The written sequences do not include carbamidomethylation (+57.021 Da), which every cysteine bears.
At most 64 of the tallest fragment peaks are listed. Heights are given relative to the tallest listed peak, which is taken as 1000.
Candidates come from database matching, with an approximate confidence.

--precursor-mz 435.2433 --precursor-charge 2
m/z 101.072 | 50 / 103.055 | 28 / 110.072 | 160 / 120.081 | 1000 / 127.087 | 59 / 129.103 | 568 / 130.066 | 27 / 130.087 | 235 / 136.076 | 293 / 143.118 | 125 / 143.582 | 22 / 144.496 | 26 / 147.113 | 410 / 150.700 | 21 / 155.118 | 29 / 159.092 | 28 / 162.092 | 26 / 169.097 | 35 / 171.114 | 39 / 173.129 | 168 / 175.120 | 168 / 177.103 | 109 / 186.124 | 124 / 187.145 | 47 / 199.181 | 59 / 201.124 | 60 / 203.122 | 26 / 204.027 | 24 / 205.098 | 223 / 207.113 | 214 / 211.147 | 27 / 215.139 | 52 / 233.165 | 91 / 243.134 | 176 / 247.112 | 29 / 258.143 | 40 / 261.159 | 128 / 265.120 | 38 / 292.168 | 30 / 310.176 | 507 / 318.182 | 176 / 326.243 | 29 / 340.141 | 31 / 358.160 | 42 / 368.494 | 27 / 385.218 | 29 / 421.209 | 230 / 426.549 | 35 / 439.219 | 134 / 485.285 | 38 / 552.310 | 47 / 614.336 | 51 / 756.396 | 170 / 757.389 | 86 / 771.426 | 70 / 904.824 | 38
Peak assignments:
- 120.081: immonium F
- 129.103: y1-H2O
- 310.176: y2
- 147.113: y1
- 136.076: immonium Y
- 130.087: y1-NH3
- 421.209: y3-H2O
- 205.098: int. GF
- 318.182: b3
- 243.134: int. LE
- 756.396: y6
- 439.219: y3
- 261.159: int. FL
- 143.118: a2
- 177.103: int. GF-CO
- 233.165: int. FL-CO
- 215.139: int. LE-CO
- 552.310: y4
- 171.114: b2
- 292.168: y2-H2O
Top candidate: IGFLEYK - 0.99
PTMs: none; Chemical formula: C43H64N8O11; Theoretical neutral mass: 868.4695 Da; Precursor error: +3.0 ppm; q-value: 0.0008; Neutral mass: 868.472 Da; Residues whose order the peaks leave open: none

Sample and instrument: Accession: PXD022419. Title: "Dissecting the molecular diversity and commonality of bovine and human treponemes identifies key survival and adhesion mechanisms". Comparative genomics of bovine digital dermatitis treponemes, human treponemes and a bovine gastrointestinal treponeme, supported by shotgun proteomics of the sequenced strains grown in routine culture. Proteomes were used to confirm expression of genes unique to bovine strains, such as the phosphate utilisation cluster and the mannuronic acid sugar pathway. Digestion protease: trypsin. Instrument used: Q Exactive.